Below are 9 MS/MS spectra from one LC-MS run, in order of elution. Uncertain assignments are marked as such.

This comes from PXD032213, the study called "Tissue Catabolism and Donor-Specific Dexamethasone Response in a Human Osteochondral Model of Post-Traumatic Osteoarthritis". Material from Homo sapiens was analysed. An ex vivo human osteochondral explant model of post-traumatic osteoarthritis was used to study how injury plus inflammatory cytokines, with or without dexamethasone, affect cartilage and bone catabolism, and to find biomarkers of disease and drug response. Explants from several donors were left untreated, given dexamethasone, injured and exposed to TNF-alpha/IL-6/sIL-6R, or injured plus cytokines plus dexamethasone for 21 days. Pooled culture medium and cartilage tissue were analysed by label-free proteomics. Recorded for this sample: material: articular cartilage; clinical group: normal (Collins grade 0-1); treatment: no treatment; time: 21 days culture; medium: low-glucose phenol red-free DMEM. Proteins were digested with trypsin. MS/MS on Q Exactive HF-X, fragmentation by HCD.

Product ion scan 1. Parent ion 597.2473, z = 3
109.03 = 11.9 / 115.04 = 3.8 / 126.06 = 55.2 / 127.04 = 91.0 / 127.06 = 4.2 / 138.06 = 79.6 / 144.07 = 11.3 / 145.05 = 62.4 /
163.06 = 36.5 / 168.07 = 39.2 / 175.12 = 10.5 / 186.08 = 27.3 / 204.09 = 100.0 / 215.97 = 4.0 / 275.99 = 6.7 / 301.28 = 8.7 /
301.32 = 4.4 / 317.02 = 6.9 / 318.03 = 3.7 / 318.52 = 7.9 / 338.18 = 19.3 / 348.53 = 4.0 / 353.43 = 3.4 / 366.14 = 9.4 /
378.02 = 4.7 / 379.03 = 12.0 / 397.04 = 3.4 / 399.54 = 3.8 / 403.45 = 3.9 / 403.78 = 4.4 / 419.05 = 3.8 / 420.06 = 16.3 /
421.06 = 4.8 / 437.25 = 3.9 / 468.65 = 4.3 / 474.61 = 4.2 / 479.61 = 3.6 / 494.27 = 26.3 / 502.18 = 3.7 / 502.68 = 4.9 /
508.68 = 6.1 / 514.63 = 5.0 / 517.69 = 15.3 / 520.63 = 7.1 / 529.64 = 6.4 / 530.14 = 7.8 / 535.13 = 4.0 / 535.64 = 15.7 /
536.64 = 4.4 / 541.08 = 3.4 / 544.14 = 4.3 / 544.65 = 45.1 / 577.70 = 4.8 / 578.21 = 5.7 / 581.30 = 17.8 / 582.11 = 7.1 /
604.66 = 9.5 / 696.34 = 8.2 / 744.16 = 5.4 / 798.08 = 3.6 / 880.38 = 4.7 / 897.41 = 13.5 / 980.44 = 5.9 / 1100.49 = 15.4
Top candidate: SN[+892.3172]DSGVYR (confidence 0.90)
PTMs: an N-glycan of composition HexNAc2Hex3 on N2
Mass error: +2.3 ppm
Share of listed intensity explained: 40%
Annotated peaks: 204.09 is HexNAc oxonium, 138.06 is HexNAc fragment oxonium, 168.07 is HexNAc-2H2O oxonium, 186.08 is HexNAc-H2O oxonium, 494.27 is y(4), 338.18 is y(2), 581.30 is y(5), 1100.49 is Y1, 897.41 is Y0, 144.07 is HexNAc fragment oxonium, 175.12 is y(1), 366.14 is HexHexNAc oxonium, 696.34 is y(6), 437.25 is y(3)

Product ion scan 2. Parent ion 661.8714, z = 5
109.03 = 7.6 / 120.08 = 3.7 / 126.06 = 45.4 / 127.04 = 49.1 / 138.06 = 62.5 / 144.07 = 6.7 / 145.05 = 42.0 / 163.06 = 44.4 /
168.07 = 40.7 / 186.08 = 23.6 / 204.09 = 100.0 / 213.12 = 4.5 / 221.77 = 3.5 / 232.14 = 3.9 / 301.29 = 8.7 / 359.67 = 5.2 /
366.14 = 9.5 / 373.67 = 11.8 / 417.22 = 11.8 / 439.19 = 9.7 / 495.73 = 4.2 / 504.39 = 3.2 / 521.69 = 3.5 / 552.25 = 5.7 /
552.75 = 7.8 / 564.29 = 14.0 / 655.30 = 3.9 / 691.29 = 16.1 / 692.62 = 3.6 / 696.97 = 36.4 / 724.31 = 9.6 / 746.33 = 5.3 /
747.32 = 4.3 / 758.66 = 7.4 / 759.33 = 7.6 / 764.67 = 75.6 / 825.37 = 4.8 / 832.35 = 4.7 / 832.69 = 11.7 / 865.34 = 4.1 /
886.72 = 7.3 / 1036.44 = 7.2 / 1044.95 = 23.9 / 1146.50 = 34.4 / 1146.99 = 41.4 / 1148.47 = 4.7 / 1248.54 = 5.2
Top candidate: RHEEGHMLN[+1216.4229]C[+57.0215]TC[+57.0215]FGQGR (confidence 0.90)
PTMs: an N-glycan of composition HexNAc2Hex5 on N9, carbamidomethylation on C10 and carbamidomethylation on C12
Mass error: +4.3 ppm
Share of listed intensity explained: 62%
Annotated peaks: 204.09 is HexNAc oxonium, 764.67 is Y1^3+, 138.06 is HexNAc fragment oxonium, 168.07 is HexNAc-2H2O oxonium, 696.97 is Y0^3+, 1146.50 is Y1^2+, 1044.95 is Y0^2+, 186.08 is HexNAc-H2O oxonium, 564.29 is y(5), 417.22 is y(4), 373.67 is b(6)^2+, 832.69 is Y2^3+ isotope, 439.19 is b(7)^2+, 724.31 is y(6), 366.14 is HexHexNAc oxonium, 552.75 is b(9)^2+, 144.07 is HexNAc fragment oxonium, 552.25 is b(4), 746.33 is b(6), 825.37 is y(7), 832.35 is Y2^3+, 495.73 is b(8)^2+, 865.34 is b(14)^2+, 232.14 is y(2), 120.08 is Imm-F

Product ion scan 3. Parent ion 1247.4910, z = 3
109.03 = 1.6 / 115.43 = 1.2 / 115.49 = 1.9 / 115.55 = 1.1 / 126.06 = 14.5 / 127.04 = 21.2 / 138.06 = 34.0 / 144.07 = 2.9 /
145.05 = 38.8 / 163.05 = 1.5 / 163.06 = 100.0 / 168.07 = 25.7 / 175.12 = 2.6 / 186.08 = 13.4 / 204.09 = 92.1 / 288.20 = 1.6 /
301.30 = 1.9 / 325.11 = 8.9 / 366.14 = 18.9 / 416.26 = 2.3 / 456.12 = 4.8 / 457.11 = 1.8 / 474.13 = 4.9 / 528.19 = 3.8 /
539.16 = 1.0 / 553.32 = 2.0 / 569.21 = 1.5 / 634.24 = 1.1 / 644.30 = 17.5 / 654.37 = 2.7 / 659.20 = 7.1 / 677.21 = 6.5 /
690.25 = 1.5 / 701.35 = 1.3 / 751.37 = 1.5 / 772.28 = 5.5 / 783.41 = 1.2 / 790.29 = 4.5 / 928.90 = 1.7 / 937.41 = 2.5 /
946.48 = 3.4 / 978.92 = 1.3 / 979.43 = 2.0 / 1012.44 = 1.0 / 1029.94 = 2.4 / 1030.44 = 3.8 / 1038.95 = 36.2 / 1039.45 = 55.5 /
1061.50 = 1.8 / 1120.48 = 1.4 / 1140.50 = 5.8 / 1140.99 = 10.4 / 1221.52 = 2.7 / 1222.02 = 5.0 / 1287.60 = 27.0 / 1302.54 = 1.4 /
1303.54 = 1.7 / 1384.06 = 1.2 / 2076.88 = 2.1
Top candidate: C[+57.0215]N[+1848.6392]DTIPEDYETHQLR selected as M+1 (confidence 0.90)
PTMs: carbamidomethylation on C1 and an N-glycan of composition HexNAc2Hex8Fuc1 on N2
Share of listed intensity explained: 43%
Annotated peaks: 204.09 is HexNAc oxonium, 138.06 is HexNAc fragment oxonium, 1287.60 is y(10), 168.07 is HexNAc-2H2O oxonium, 366.14 is HexHexNAc oxonium, 644.30 is y(10)^2+, 186.08 is HexNAc-H2O oxonium, 1222.02 is Y2+Fuc^2+, 474.13 is b(4)-NH3, 528.19 is Hex2HexNAc oxonium, 946.48 is y(7), 144.07 is HexNAc fragment oxonium, 654.37 is y(5), 175.12 is y(1), 416.26 is y(3), 553.32 is y(4), 1061.50 is y(8), 288.20 is y(2), 751.37 is y(12)^2+, 1120.48 is Y1+Fuc^2+, 783.41 is y(6), 634.24 is internal-PEDYE

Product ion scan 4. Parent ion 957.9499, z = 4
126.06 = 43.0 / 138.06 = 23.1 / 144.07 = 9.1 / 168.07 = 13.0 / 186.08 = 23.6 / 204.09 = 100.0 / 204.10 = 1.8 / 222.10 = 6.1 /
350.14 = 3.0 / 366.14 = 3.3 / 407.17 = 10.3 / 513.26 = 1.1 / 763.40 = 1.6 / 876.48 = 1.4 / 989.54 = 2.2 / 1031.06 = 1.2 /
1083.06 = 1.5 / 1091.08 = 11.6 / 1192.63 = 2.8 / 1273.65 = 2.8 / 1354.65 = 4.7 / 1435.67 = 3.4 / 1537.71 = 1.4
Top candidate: unassigned

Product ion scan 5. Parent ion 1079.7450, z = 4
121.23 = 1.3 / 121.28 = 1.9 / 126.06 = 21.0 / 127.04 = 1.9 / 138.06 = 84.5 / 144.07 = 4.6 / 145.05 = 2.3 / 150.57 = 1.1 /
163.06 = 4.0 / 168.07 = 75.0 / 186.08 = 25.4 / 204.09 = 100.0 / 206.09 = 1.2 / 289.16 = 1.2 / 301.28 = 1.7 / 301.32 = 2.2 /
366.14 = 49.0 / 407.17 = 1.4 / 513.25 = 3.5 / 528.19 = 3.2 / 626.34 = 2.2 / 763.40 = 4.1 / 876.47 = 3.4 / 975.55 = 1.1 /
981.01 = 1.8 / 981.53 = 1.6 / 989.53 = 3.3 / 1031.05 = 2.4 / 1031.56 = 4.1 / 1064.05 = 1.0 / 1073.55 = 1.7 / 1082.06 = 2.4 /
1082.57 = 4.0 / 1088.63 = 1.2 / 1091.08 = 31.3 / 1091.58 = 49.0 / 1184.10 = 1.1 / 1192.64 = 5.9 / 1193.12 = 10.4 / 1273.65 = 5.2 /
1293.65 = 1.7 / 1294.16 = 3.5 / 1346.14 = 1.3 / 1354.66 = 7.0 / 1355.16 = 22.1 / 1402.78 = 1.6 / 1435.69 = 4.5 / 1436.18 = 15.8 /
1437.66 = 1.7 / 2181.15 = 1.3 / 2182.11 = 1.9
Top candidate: NSFNISNLLVLHLSHNR carrying about 2337 Da of N-glycan of unsettled composition, taking the precursor as the M+1 isotope peak (confidence 0.90)
Annotated peaks: 204.09 is HexNAc oxonium, 138.06 is HexNAc fragment oxonium, 168.07 is HexNAc-2H2O oxonium, 366.14 is HexHexNAc oxonium, 1091.58 is Y1^2+ isotope, 1091.08 is Y1^2+, 186.08 is HexNAc-H2O oxonium, 1354.66 is Y4^2+, 1192.64 is Y2^2+, 1273.65 is Y3^2+, 144.07 is HexNAc fragment oxonium, 1435.69 is Y5^2+, 763.40 is y(6), 513.25 is y(4), 876.47 is y(7), 989.53 is Y0^2+, 528.19 is Hex2HexNAc oxonium, 626.34 is y(5), 1402.78 is y(12), 2181.15 is Y1, 289.16 is y(2), 1088.63 is y(9), 975.55 is y(8)

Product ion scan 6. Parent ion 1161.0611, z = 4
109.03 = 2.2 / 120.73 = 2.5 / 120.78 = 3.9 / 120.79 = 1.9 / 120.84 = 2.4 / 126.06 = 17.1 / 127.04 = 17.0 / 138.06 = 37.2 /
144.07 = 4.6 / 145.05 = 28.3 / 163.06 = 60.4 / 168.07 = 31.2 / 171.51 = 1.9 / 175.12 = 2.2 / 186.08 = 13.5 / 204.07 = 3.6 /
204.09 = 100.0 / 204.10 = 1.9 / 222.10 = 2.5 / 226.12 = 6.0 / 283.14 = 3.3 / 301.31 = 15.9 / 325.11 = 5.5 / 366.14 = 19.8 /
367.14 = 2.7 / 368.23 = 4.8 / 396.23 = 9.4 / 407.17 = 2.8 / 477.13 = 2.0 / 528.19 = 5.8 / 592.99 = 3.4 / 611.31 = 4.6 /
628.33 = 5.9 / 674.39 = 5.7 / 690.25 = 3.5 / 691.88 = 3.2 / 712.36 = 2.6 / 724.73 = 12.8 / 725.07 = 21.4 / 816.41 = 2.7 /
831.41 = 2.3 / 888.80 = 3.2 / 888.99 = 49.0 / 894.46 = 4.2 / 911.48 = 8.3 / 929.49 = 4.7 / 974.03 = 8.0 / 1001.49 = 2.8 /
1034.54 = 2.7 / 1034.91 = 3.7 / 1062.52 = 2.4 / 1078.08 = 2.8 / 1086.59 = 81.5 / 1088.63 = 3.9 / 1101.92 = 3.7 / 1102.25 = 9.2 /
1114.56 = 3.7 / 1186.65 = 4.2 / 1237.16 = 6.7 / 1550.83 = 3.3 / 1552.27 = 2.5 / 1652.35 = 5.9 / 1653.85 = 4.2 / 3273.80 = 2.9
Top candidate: IADTN[+1540.5285]ITSIPQGLPPSLTELHLDGNKISR (confidence 0.90)
PTMs: an N-glycan of composition HexNAc2Hex7 on N5
Mass error: +6.5 ppm
Share of listed intensity explained: 69%
Annotated peaks: 204.09 is HexNAc oxonium, 1086.59 is y(20)^2+, 888.99 is y(16)^2+, 138.06 is HexNAc fragment oxonium, 168.07 is HexNAc-2H2O oxonium, 725.07 is y(20)^3+ isotope, 366.14 is HexHexNAc oxonium, 186.08 is HexNAc-H2O oxonium, 724.73 is y(20)^3+, 396.23 is internal-IPQG, 1102.25 is Y1^3+ isotope, 911.48 is b(9)-H2O, 974.03 is y(18)^2+, 1237.16 is y(23)^2+, 226.12 is internal-PQ, 1652.35 is Y1^2+, 628.33 is b(6), 528.19 is Hex2HexNAc oxonium, 674.39 is y(6), 929.49 is b(9), 611.31 is b(6)-NH3, 144.07 is HexNAc fragment oxonium, 1186.65 is y(22)^2+, 1101.92 is Y1^3+, 592.99 is y(16)^3+, 1550.83 is Y0^2+, 283.14 is internal-PQG, 691.88 is y(12)^2+, 1078.08 is y(20)-NH3^2+, 816.41 is b(8), 712.36 is b(7)-NH3, 175.12 is y(1)

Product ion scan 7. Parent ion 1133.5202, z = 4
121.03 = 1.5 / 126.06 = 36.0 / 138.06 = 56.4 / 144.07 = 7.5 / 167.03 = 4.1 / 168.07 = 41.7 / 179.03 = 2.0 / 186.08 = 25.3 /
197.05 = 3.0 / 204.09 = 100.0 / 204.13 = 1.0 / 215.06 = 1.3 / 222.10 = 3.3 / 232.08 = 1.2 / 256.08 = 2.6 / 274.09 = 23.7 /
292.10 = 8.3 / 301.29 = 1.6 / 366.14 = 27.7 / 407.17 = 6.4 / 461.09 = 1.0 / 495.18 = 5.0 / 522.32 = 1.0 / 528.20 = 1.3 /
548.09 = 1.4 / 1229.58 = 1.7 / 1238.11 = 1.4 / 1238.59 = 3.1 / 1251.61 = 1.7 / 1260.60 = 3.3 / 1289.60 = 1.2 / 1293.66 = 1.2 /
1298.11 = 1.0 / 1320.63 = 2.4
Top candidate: no confident match

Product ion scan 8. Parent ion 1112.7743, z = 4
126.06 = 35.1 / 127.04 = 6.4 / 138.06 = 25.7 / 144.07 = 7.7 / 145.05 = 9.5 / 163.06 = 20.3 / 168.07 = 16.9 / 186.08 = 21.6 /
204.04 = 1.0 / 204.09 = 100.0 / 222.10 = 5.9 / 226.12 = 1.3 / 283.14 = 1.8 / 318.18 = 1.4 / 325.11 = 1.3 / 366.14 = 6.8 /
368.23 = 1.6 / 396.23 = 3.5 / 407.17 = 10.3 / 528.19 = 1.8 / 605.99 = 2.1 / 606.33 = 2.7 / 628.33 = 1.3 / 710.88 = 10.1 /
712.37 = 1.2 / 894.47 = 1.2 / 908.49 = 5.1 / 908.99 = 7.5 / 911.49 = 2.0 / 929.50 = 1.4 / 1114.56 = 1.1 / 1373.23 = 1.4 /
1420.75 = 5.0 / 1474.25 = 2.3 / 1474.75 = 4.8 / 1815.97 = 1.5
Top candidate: unidentified

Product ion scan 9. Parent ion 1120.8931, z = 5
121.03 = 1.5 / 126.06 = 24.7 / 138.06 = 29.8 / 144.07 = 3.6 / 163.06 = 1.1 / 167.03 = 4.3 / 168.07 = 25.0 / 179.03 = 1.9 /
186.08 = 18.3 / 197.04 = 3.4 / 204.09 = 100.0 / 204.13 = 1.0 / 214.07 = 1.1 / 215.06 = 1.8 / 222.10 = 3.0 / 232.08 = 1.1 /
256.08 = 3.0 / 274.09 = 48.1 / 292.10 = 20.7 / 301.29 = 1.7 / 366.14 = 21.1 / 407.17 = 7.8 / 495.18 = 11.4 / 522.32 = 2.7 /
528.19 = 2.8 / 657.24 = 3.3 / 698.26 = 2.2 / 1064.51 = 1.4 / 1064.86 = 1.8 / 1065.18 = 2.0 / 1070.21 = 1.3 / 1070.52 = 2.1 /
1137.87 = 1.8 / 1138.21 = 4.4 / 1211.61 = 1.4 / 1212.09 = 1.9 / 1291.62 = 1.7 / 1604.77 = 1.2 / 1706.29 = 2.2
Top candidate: not identified